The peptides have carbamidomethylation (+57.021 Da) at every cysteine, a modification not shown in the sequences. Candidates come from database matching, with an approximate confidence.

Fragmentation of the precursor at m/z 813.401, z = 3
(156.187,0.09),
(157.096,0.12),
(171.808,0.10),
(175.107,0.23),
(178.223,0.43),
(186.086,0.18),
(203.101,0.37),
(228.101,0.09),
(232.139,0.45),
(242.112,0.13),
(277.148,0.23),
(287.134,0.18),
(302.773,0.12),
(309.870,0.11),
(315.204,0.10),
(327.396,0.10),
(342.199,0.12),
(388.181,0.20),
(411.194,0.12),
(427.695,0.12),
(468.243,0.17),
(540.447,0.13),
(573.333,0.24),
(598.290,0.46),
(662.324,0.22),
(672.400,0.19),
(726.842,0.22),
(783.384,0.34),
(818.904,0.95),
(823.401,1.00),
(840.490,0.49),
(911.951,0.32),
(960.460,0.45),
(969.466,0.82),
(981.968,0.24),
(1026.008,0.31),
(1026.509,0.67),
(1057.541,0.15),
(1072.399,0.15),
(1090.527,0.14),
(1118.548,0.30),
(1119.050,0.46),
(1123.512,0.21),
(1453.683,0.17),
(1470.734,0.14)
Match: TTGQLDSVAIESLYHPQPGPDGR
ID confidence: 99%
Matched intensity: 61%
Bond coverage: 12 of 22
Observed mass: 2437.181 Da
Peaks accounted for: 232.139 is y2; 598.290 is y6; 823.401 is y8; 960.460 is y9; 1123.512 is y10; 662.324 is y12^2+; 726.842 is y13^2+; 783.384 is y14^2+; 818.904 is y15^2+; 911.951 is y17^2+; 1026.008 is y19^2+; 1118.548 is y21^2+; 203.101 is b2; 388.181 is b4; 242.112 is b3-18; 175.107 is a2; 186.086 is int GQ; 287.134 is int TGQ; 1026.509 is y19^2+ isotope; 1119.050 is y21^2+ isotope

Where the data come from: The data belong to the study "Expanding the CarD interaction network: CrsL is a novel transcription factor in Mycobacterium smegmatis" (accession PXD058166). The biological material was derived from Mycolicibacterium smegmatis. Conditions of this sample: material: cells; genotype: ApeB-FLAG; treatment: anhydrotetracycline induction; dose: 10 ng/mL anhydrotetracycline; time: stationary phase (24 h); medium: Middlebrook 7H9 with 0.2% glycerol and 0.05% Tween 80; extract: anti-FLAG immunoprecipitation eluate. Digestion protease: trypsin. Fragment spectra were generated by HCD and measured on Orbitrap Fusion Lumos.